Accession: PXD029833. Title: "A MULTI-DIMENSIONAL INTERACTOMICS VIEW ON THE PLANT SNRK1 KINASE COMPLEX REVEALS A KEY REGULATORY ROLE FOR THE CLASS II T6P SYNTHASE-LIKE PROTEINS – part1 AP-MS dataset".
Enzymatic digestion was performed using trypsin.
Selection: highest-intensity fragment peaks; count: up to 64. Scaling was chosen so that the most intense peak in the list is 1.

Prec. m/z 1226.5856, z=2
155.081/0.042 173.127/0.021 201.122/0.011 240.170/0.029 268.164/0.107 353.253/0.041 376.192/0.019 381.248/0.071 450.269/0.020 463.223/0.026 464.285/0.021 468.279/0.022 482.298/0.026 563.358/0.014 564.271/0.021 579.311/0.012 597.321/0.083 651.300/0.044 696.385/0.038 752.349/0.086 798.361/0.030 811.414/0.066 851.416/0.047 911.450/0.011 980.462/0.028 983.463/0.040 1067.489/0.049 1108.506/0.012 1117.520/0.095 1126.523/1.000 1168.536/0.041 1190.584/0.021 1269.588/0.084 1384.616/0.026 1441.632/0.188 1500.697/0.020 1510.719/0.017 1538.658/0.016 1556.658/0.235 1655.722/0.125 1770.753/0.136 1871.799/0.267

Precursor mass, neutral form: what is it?
The m/z less the proton mass (1.00728), all multiplied by 2, is 2451.157 Da.

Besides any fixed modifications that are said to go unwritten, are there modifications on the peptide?
None.

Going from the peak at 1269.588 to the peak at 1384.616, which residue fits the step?
The match is aspartate (D): gap 115.028, residue mass 115.027.

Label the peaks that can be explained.
376.192 is y4 | 463.223 is y5 | 564.271 is y6 | 651.300 is y7 | 752.349 is y8 | 851.416 is y9 | 980.462 is y10 | 1067.489 is y11 | 1168.536 is y12 | 1269.588 is y13 | 1384.616 is y14 | 1441.632 is y15 | 1556.658 is y16 | 1655.722 is y17 | 1770.753 is y18 | 1871.799 is y19 | 1126.523 is y23²⁺ | 201.122 is b2 | 468.279 is b5 | 1538.658 is y16-H2O | 1117.520 is y23-H2O²⁺ | 450.269 is b5-H2O | 173.127 is a2 | 155.081 is internal-PG | 268.164 is internal-PGI | 381.248 is internal-PGII | 482.298 is internal-PGIIT | 597.321 is internal-PGIITD

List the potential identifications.
TVPGIITDVDGDTTSEVTSTSGGSR 99%

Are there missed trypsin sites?
There are none.